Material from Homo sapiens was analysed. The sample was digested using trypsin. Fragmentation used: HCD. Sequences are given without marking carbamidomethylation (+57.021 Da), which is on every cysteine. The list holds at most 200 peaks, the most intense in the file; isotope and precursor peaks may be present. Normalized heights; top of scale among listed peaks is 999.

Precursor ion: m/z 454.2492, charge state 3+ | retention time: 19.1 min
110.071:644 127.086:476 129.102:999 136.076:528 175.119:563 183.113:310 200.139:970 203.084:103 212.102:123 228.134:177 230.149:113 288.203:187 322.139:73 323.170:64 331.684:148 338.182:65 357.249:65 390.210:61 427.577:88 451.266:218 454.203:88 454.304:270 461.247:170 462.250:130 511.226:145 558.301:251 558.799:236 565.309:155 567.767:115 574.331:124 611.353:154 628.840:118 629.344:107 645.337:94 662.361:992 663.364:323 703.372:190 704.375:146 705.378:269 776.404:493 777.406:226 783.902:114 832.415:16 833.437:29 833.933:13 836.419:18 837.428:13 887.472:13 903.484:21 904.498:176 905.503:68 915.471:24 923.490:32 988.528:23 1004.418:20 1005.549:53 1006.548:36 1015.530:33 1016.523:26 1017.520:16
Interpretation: NLQTKNPNYIR
Confidence: 99%
PTMs: none
Mass error: -0.1 ppm
Share of listed intensity explained: 55%
Backbone bonds with an ion: 9 of 10
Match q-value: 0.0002
Organism: Homo sapiens
Measured neutral mass: 1359.726 Da
Ion assignments: 175.119 y_1, 288.203 y_2, 451.266 y_3, 565.309 y_4, 662.361 y_5, 331.684 y_5++, 776.404 y_6, 904.498 y_7, 1005.549 y_8, 228.134 b_2, 645.337 y_5-NH3, 323.170 y_5-NH3++, 887.472 y_7-NH3, 988.528 y_8-NH3, 558.301 y_9-H2O++, 338.182 b_3-H2O, 390.210 b_7-NH3++, 200.139 a_2, 212.102 internal NP, 230.149 internal TK, 136.076 immonium Y, 558.799 y_9-H2O++ iso1, 663.364 y_5 iso1, 777.406 y_6 iso1, 905.503 y_7 iso1, 1006.548 y_8 iso1